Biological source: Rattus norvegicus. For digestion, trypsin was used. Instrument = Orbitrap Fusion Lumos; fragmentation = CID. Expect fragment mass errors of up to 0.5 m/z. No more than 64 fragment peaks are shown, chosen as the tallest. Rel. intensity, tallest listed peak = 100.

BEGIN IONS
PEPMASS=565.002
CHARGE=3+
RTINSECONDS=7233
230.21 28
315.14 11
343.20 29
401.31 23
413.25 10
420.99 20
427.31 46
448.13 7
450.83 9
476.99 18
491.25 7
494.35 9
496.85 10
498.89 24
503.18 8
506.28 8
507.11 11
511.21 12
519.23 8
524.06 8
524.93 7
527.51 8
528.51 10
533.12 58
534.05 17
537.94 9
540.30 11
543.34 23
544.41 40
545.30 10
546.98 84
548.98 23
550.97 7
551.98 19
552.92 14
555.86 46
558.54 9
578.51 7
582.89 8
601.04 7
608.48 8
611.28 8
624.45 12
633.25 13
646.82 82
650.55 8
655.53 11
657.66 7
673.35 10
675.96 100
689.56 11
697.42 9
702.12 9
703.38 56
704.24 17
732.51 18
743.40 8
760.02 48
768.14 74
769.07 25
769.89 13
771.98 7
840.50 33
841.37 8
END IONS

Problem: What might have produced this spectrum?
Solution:
#1 (+229.16)-IPQERPAAAELLR - secure, 99%

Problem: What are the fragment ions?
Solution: 675.96 is y12(2+); 546.98 is b8(2+); 646.82 is b10(2+); 703.38 is b11(2+); 760.02 is b12(2+); 427.31 is b5(2+); 840.50 is y8; 343.20 is b1; 498.89 is y9(2+); 401.31 is y3; 420.99 is y8(2+); 511.21 is b7(2+); 540.30 is a3; 697.42 is b4; 743.40 is y7; 841.37 is y8 isotope

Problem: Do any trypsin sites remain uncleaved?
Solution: Missed sites: 0.

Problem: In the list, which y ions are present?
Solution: y3, y7, y8, y9 and y12.

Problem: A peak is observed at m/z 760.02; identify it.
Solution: Ion: b12(2+). m/z: 760.02. Corresponds to the first 12 residues (IPQERPAAAELL), charge 2+.

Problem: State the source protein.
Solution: Serine/threonine-protein kinase TAO3 (Taok3, Q53UA7), residues 261 to 273.